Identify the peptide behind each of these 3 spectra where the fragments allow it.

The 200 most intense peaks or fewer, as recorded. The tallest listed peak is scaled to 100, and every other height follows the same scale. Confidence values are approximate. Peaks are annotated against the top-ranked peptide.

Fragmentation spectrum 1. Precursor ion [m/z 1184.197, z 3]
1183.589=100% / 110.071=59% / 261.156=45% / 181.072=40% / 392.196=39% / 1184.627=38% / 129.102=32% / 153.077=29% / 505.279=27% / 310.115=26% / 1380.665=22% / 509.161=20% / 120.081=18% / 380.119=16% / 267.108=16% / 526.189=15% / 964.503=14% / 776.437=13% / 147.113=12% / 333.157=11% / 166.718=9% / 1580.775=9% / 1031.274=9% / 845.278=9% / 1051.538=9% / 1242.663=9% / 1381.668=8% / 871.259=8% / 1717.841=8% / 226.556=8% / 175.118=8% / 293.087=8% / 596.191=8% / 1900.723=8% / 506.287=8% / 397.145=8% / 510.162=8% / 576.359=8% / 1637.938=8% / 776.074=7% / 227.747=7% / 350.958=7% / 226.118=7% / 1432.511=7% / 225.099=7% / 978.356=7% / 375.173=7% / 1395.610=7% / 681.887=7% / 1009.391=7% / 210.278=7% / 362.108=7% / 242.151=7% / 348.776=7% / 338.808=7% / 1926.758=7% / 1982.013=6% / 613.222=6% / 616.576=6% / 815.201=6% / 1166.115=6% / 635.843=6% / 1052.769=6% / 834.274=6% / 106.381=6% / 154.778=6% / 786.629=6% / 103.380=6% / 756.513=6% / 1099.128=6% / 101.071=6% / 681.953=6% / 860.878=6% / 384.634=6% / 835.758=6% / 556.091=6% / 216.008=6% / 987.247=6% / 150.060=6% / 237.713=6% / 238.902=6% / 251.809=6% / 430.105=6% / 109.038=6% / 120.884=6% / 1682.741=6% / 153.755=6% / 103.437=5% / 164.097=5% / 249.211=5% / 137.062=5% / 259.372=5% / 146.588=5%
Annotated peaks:
  101.071 Imm-Q
  110.071 Imm-H
  120.081 Imm-F
  129.102 y1-18
  147.113 y1
  153.077 a1
  181.072 b1
  225.099 HS internal
  242.151 LQ internal
  261.156 y2
  310.115 b2
  333.157 QGF internal
  375.173 y3-17
  392.196 y3
  397.145 b3
  505.279 y4
  506.287 y4 M+1
  526.189 b4
  613.222 b5
  776.437 y7
  964.503 y9
  1051.538 y10
  1380.665 y15
  1381.668 y15 M+1
  1580.775 y17
  1717.841 y18
Match: (carb)-HESESC(cam)DC(cam)LQGFQIVHSLGGGTGSGMGTLLMNK (strong)
PTMs: carbamylation on the N-terminus, carbamidomethylation on C6 and carbamidomethylation on C8 | Backbone bonds with an ion: 15 of 32 | Observed mass: 3549.569 Da

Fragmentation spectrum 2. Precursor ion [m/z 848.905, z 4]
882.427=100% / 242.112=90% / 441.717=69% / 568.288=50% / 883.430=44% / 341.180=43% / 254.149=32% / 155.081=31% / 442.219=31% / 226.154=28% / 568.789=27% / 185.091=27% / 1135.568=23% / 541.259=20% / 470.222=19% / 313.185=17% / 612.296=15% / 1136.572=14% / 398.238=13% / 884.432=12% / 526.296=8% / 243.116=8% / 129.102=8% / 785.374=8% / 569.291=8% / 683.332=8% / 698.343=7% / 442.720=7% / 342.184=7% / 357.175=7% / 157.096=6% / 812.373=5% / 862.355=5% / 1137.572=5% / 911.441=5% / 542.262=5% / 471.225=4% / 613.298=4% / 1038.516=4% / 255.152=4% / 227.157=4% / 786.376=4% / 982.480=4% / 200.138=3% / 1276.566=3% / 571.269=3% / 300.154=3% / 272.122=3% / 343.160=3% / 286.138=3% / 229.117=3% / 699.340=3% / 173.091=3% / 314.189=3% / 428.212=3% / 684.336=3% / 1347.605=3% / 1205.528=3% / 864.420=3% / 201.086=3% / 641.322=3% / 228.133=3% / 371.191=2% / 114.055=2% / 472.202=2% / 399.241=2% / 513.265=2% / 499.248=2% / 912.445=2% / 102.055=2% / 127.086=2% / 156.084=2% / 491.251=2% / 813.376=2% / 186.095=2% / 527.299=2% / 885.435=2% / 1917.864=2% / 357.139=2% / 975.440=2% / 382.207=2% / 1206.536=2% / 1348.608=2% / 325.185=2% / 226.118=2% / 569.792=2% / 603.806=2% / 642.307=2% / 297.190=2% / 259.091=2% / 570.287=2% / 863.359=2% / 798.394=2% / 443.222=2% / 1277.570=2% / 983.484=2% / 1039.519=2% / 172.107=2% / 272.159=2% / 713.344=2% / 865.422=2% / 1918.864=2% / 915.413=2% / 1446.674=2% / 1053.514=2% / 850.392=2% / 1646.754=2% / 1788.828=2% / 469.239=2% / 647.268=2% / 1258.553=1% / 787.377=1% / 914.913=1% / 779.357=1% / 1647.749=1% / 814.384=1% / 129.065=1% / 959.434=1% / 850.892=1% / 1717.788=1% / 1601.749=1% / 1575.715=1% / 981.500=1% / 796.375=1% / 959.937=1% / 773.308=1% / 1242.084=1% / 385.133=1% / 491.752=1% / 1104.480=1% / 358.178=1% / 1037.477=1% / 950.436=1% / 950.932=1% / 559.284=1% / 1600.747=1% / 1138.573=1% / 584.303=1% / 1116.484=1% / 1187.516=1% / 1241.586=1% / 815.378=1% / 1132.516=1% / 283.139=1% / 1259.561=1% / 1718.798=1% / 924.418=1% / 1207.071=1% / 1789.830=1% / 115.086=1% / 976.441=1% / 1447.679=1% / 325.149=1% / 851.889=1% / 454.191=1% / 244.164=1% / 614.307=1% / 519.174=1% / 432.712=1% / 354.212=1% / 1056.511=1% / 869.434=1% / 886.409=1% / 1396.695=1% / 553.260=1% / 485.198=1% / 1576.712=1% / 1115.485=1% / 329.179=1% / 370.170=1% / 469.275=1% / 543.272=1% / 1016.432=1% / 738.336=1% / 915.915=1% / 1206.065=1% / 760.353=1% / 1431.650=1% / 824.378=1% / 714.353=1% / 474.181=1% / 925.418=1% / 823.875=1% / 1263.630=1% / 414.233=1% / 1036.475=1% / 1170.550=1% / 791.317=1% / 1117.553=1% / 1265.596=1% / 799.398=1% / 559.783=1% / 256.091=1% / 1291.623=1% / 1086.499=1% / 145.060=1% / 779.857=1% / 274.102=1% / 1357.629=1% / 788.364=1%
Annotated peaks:
  102.055 Imm-E
  129.102 y1-18
  226.154 y2-18
  227.157 y2-18 M+1
  244.164 y2
  398.238 y4
  399.241 y4 M+1
  432.712 y10-17^2+
  469.275 y5
  526.296 y6
  527.299 y6 M+1
  559.284 y13-17^2+
  559.783 y13-17^2+ M+1
  864.420 y10-17
  865.422 y10-17 M+1
  1117.553 y13-17
  1207.071 b25^2+
Match: (carb)-AAGVEAAAEVAATEIKMEEESGAPGVPSGNGAPGPK (weak)
Observed mass: 3391.591 Da

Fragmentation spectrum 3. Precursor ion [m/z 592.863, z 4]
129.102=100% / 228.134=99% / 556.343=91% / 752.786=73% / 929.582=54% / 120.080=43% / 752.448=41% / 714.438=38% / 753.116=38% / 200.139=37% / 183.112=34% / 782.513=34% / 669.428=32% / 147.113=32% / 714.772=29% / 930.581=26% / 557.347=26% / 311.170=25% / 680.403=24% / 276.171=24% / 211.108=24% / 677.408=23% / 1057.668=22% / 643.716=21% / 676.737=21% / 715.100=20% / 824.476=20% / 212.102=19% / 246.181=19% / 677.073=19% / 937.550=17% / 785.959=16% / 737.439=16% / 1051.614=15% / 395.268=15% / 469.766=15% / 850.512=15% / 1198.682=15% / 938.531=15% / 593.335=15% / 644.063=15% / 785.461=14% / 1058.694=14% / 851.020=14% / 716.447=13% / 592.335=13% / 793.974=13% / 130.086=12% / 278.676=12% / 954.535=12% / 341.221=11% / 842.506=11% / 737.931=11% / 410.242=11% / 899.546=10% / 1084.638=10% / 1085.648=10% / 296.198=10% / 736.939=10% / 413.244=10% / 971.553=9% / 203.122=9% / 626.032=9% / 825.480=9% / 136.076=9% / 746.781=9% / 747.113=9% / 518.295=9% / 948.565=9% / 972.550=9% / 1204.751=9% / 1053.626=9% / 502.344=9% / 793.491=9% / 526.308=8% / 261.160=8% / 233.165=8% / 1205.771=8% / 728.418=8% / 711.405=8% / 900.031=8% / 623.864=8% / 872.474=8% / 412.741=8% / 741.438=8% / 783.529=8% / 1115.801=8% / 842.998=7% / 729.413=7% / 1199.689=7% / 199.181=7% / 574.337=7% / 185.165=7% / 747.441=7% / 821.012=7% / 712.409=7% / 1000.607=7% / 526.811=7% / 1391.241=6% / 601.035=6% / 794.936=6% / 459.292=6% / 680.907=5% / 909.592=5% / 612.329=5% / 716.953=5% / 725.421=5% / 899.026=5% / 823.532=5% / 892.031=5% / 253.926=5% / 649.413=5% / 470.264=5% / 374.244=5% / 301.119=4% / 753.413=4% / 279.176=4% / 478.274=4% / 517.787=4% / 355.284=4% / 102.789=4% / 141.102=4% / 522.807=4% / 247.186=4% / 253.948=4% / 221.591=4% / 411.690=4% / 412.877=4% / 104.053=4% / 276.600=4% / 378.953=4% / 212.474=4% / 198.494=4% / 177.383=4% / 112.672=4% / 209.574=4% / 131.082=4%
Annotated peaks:
  120.080 Imm-F
  129.102 y1-18
  130.086 y1-17
  147.113 y1
  200.139 a2
  211.108 b2-17
  212.102 PN internal
  228.134 b2
  233.165 IF-28 internal
  246.181 y2
  247.186 y2 M+1
  261.160 IF internal
  276.171 FK internal
  278.676 y5^2+
  279.176 y5^2+ M+1
  311.170 PNV internal
  341.221 b3
  374.244 FII internal
  410.242 PNVV internal
  459.292 y4
  517.787 b9-17^2+
  526.308 b9^2+
  526.811 b9^2+ M+1
  556.343 y5
  557.347 y5 M+1
  574.337 b10-17^2+
  601.035 y15^3+
  643.716 y16^3+
  669.428 y6
  676.737 y17^3+
  677.073 y17^3+ M+1
  677.408 y17^3+ M+2
  714.438 y18^3+
  714.772 y18^3+ M+1
  715.100 y18^3+ M+2
  716.447 y12^2+
  716.953 y12^2+ M+1
  741.438 b19^3+
  752.448 y19^3+
  752.786 y19^3+ M+1
  753.116 y19^3+ M+2
  782.513 y7
  785.461 b13-17^2+
  785.959 b13-17^2+ M+1
  793.974 b13^2+
  850.512 b14^2+
  851.020 b14^2+ M+1
  929.582 y8
  930.581 y8 M+1
  937.550 b8
  1051.614 b9
  1053.626 b18-17^2+
  1057.668 y9
  1204.751 y10
Match: LNLVQRNVNIFKFIIPNVVK (very strong)
PTMs: none | Backbone bonds with an ion: 16 of 19 | Observed mass: 2367.423 Da

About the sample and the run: Material from Homo sapiens was analysed. Protein cleavage by trypsin. The fragmentation method was HCD.